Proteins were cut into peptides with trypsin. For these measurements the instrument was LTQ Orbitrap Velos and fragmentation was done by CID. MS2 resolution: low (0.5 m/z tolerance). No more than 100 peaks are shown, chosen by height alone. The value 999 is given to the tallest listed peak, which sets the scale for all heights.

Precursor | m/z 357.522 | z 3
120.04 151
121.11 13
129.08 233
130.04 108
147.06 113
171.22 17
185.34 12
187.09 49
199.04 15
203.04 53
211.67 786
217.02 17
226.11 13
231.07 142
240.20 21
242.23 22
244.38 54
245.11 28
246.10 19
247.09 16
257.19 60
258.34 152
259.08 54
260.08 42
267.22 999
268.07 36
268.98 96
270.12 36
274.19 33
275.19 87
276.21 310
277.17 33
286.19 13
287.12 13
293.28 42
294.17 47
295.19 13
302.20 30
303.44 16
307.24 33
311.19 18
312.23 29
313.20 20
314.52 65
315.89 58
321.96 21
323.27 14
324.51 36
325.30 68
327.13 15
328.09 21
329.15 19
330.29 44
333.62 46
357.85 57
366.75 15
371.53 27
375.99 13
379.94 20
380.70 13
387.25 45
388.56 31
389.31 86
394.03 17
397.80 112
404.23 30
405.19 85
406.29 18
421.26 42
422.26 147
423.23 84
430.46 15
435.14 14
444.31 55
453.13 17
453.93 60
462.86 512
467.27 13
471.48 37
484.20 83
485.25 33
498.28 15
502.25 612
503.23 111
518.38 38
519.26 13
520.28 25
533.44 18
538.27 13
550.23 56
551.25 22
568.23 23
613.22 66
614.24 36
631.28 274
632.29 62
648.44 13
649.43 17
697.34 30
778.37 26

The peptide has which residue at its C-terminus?
Lysine [K].

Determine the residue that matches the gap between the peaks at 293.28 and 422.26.
Gap of 128.98 observed, consistent with residue mass 129.04 for glutamate (E).

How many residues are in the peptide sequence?
8 amino acid residues.

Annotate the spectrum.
[(147.06, "y1 +K"), (276.21, "y2 +E"), (389.31, "y3 +I"), (502.25, "y4 +I"), (325.30, "y5^2 +F"), (293.28, "b2 +EY"), (422.26, "b3 +E"), (211.67, "b3^2"), (462.86, "b7^2"), (129.08, "y1-H2O"), (275.19, "b2-H2O"), (404.23, "b3-H2O"), (120.04, "Imm-F"), (503.23, "y4 isotope")]

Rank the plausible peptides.
1. EYEFIIEK, 90%
2. EFKDEFKK, 5%
Different peptides fit this precursor.

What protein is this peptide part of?
RNA polymerase sigma factor (rpoD, Q601Y8, Mesomycoplasma hyopneumoniae), residues 213 to 220.

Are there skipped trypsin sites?
Missed sites: 0.

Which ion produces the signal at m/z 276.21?
That peak, m/z 276.21, is y2: the last 2 residues (EK), charge 1+.